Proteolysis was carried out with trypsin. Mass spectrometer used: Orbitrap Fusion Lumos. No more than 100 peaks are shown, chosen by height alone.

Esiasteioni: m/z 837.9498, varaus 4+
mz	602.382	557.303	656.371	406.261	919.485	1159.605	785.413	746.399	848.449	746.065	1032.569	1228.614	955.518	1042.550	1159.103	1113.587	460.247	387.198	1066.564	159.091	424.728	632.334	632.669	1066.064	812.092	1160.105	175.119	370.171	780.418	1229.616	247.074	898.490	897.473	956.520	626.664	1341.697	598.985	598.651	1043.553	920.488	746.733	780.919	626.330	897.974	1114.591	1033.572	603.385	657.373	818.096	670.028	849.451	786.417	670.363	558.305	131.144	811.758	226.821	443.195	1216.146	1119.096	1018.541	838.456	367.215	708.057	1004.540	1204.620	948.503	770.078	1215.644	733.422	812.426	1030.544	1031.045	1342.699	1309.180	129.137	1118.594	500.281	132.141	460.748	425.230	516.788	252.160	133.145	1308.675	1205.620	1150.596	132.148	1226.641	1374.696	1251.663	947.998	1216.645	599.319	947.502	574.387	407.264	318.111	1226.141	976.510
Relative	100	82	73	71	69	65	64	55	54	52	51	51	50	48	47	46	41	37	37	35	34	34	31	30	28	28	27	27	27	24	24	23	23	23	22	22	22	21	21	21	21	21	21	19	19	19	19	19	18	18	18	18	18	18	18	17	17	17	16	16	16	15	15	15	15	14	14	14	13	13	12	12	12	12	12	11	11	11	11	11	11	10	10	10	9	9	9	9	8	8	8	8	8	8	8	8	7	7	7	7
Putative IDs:
1) [TMTpro]-TPVMDALWANRPHTLIDASGLEVGLPDR (confidence 99%)
Mods: a TMTpro tag on the N-terminus | Formula: C142[13C]7H239N39[15N]2O44S | Precursor error: +2.4 ppm | Explained intensity: 83% | Cleavages seen: 23 of 27 | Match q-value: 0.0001
Peak labels:
* 602.382 = b3
* 557.303 = y5
* 656.371 = y6
* 406.261 = b1
* 919.485 = b6
* 1159.605 = y21^2+i
* 785.413 = y7
* 746.399 = b17^3+i
* 848.449 = b5
* 746.065 = b17^3
* 1032.569 = b7
* 1228.614 = y12
* 955.518 = y9
* 1042.550 = y10
* 1159.103 = y21^2
* 1113.587 = y11
* 387.198 = y3
* 1066.564 = y20^2+i
* 159.091 = imm. W
* 632.334 = b14^3
* 632.669 = b14^3+i
* 1066.064 = y20^2
* 1160.105 = y21^2+2i
* 175.119 = y1
* 370.171 = y3-NH3
* 780.418 = b11^2
* 1229.616 = y12+i
* 247.074 = internal-MD
* 898.490 = y8
* 897.473 = b13^2
* 956.520 = y9+i
* 1341.697 = y13
* 598.985 = b13^3+i
* 598.651 = b13^3
* 1043.553 = y10+i
* 920.488 = b6+i
* 746.733 = b17^3+2i
* 780.919 = b11^2+i
* 897.974 = b13^2+i
* 1114.591 = y11+i
* 1033.572 = b7+i
* 603.385 = b3+i
* 657.373 = y6+i
* 670.028 = b15^3
* 849.451 = b5+i
* 786.417 = y7+i
* 670.363 = b15^3+i
* 558.305 = y5+i
* 131.144 = reporter ion
* 443.195 = internal-PVMD
* 1216.146 = y22^2+i
* 1119.096 = b17^2+i
* 1004.540 = b15^2
* 1215.644 = y22^2
* 733.422 = b4
* 1030.544 = y19^2
* 1031.045 = y19^2+i
* 1342.699 = y13+i
* 1309.180 = y24^2+i
* 129.137 = reporter ion
* 1118.594 = b17^2
* 500.281 = y4
* 132.141 = reporter ion
* 133.145 = reporter ion
* 1308.675 = y24^2
* 132.148 = reporter ion
* 1226.641 = b20^2+i
* 1216.645 = y22^2+2i
* 599.319 = b13^3+2i
* 574.387 = a3
* 407.264 = b1+i
* 318.111 = internal-MDA
* 1226.141 = b20^2